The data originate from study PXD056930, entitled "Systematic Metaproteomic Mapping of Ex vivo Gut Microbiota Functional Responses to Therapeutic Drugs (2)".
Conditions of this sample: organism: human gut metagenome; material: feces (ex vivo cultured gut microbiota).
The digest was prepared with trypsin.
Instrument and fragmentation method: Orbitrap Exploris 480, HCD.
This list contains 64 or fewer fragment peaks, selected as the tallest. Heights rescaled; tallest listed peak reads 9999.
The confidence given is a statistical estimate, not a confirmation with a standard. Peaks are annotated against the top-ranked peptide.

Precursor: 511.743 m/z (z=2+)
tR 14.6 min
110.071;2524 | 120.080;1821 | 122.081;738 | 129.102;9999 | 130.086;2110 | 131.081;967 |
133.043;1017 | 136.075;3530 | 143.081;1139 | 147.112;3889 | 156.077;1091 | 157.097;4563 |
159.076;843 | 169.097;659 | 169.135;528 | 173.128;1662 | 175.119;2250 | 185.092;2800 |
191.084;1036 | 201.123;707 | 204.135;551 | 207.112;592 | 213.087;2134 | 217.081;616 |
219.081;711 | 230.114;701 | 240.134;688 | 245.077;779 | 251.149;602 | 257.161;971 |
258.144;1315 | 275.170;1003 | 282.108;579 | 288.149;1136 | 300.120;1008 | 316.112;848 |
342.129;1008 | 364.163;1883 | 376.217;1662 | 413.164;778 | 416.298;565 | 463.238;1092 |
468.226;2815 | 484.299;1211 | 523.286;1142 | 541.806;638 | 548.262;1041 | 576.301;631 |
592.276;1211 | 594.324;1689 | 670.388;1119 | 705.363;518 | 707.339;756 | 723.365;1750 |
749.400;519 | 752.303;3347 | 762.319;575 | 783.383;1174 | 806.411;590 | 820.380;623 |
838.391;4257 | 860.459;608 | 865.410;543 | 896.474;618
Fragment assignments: 147.112 y1+ +K, 275.170 y2+ +Q, 376.217 y3+ +T, 523.286 y4+ +F, 594.324 y5+ +A, 723.365 y6+ +E, 838.391 y7+ +D, 468.226 y8++ +P, 185.092 b2+ +SP, 300.120 b3+ +D, 129.102 y1-H2O+, 130.086 y1-NH3+, 257.161 y2-H2O+, 258.144 y2-NH3+, 820.380 y7-H2O+, 282.108 b3-H2O+, 157.097 a2+, 316.112 int. DEA, 342.129 int. PDE, 413.164 int. PDEA, 120.080 immonium F
Proposed sequence: SPDEAFTQK
Match probability: 99%
Modifications: none
Calculated mass: 1021.4716 Da
Explained intensity: 50%
Order taken from the database: none